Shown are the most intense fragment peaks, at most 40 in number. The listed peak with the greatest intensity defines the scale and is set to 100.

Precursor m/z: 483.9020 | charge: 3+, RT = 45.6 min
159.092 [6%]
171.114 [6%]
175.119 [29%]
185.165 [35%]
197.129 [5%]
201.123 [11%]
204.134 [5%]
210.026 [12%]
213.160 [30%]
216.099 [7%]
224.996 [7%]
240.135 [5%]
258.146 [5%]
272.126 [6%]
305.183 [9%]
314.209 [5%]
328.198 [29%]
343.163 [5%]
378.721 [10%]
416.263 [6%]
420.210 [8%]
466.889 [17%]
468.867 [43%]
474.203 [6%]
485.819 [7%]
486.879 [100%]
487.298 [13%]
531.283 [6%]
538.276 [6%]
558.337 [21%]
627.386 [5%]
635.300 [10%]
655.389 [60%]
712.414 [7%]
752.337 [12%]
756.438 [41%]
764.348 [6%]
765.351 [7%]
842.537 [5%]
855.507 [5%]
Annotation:
305.183: y3
420.210: y4
635.300: y7
764.348: y8
474.203: b5
Peptide call: MAAEAIVEGSAN(deam)GTK
Confidence in the match: 65%
Competing matches: other - 35%

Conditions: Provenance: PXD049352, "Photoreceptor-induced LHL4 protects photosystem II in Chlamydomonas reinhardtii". Material from Chlamydomonas reinhardtii was analysed. Digestion was done with trypsin. Source instrument: Orbitrap Exploris 480.